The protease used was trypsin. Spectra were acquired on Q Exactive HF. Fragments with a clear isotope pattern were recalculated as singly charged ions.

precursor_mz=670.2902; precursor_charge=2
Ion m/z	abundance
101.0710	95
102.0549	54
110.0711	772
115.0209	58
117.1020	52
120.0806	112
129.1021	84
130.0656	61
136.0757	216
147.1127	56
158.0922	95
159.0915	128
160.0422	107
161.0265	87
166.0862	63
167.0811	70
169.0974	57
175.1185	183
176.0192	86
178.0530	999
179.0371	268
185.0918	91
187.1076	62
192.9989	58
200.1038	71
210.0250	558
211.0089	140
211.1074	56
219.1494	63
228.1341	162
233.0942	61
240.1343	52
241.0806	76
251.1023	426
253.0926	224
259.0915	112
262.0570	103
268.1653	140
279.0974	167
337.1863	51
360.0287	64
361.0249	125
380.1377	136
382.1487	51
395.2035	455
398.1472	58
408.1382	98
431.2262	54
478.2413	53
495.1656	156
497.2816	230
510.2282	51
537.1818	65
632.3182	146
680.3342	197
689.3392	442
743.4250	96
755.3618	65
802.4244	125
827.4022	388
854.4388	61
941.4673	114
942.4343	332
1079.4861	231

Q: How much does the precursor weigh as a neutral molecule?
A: With 1.00728 as the proton mass, (m/z − 1.00728) × 2 = 1338.566 Da.

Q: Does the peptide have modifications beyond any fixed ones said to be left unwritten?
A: Modifications to report: none.

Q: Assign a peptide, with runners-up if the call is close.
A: EMHDFGLDGYR
Estimated confidence: confident
Not ruled out: nothing close

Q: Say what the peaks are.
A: a1 (102.0549), imm H (110.0711), imm F (120.0806), imm Y (136.0757), y1-17 (158.0922), y1 (175.1185), a2 (233.0942), b3-18 (380.1377), y3 (395.2035), b3 (398.1472), b4-18 (495.1656), y4 (510.2282), y6 (680.3342), y7 (827.4022), y8 (942.4343), y9 (1079.4861)

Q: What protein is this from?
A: Sperm acrosome membrane-associated protein 3 (Spaca3, Q9D9X8), residues 104 to 114.

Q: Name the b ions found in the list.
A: b3.

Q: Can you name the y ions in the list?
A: y1, y3, y4, y6, y7, y8 and y9.

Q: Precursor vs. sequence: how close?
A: The calculated m/z comes out at 670.2904, for an error of -0.3 ppm.